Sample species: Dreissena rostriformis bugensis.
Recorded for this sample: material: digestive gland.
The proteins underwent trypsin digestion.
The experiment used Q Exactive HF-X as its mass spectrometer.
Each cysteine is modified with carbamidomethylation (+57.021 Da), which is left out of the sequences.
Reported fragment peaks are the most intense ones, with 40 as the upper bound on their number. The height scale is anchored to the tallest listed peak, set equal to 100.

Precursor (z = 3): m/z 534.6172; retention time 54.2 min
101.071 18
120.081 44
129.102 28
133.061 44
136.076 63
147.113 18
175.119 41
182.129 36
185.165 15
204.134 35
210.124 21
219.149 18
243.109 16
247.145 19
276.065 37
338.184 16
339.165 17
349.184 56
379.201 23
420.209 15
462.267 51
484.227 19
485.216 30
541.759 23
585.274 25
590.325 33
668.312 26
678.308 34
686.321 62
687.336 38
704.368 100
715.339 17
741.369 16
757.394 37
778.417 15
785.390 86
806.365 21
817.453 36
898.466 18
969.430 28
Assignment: AGGRQDTVINQISSR
Assignment confidence: 0.99
Lower-ranked matches: n/a
Mods: none; Calculated mass: 1600.8281 Da; Precursor mass error: +1.0 ppm; Share of listed intensity explained: 50%; Bond coverage: 8 of 14; Measured neutral mass: 1600.830 Da; Stretches of unproven order: A1-D6
Marked peaks: 101.071: a2, 175.119: y1, 243.109: int. NQ, 349.184: y3, 462.267: y4, 585.274: b6, 590.325: y5, 668.312: b7-H2O, 686.321: b7, 687.336: y6-NH3, 704.368: y6, 757.394: y14-NH3++, 785.390: b8, 817.453: y7, 898.466: b9
Looks chimeric with: DCFVIYQGHHGDR, charge 3, m/z 535.24; its peaks: 276.065: b2, 484.227: y4, 678.308: y6, 806.365: y7, 969.430: y8